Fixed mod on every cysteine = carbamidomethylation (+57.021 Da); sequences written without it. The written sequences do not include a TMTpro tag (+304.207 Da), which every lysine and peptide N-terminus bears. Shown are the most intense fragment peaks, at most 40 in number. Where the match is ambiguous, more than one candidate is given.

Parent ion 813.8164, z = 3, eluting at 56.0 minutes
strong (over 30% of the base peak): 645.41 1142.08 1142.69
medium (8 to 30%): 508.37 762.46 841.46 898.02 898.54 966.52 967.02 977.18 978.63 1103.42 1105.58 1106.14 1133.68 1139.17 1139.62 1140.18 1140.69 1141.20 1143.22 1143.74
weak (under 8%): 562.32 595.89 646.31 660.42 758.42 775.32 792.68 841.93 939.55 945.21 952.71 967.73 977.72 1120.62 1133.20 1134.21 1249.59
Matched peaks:
645.41 y3
898.02 b11 2+
966.52 b12 2+
508.37 y2
841.46 b10 2+
762.46 b5
758.42 y4
1249.59 b9
775.32 y8 2+
939.55 y11 2+
646.31 y3 M+1
1120.62 b8
562.32 b3
595.89 y5 2+
660.42 y6 2+
Shortlist:
1) GSISIQTEEKIHGK (99%)
Calculated mass: 2438.4315 Da; Mass error: -1.7 ppm; Organism: Macaca mulatta; Measured neutral mass: 2438.427 Da; Stretches of unproven order: G1-I3, S4-I5, T7-E8, G13-K14

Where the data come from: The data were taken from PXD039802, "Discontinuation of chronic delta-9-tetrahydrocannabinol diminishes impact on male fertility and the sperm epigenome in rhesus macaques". Organism: Macaca mulatta. Protease for the digest: trypsin. Acquisition instrument: Orbitrap Fusion. MS2 resolution: low (0.5 m/z tolerance).